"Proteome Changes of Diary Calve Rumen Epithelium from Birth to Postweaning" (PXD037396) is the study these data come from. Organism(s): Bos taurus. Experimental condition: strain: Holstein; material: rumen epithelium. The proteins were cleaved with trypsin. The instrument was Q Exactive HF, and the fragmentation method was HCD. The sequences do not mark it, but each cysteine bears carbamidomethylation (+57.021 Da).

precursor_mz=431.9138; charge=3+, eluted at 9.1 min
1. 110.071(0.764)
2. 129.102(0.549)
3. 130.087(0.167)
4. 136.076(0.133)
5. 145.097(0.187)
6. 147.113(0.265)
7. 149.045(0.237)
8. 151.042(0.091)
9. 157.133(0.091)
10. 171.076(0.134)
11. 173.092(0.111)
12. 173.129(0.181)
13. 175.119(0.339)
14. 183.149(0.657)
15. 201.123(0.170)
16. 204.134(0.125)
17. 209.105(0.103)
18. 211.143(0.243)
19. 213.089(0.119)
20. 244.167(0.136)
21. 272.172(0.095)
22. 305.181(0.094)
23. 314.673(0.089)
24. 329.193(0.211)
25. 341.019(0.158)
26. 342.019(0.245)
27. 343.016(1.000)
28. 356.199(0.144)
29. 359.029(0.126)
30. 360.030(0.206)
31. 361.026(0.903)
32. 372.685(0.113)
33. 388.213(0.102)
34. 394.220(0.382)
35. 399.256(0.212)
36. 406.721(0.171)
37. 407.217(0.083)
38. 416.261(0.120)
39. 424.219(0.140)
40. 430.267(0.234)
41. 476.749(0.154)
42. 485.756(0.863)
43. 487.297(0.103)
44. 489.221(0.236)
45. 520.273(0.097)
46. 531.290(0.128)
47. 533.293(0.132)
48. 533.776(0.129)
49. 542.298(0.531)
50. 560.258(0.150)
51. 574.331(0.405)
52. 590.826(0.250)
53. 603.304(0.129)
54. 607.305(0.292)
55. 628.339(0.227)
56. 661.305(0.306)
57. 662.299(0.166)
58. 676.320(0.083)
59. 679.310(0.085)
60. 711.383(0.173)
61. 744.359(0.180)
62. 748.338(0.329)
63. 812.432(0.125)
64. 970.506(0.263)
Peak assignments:
175.12: y1
272.17: y2
487.30: y4
574.33: y5
711.38: y6
356.20: y6++
812.43: y7
406.72: y7++
970.51: y9
485.76: y9++
542.30: y10++
590.83: y11++
394.22: y11+++
211.14: b2
476.75: y9-H2O++
533.29: y10-H2O++
533.78: y10-NH3++
183.15: a2
110.07: imm(H)
What it could be:
#1 LPISATHSSKPR - firm
Modified residues: none
Calculated monoisotopic mass: 1292.7201 Da
Precursor mass error: -0.4 ppm
Explained intensity: 39%
Cleavages seen: 9 of 11
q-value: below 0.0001
Protein: Nuclear pore complex protein Nup98-Nup96 (NUP98, E1BCV4)
Species: Bos taurus
Residues whose order the peaks leave open: S4-A5, S9-K10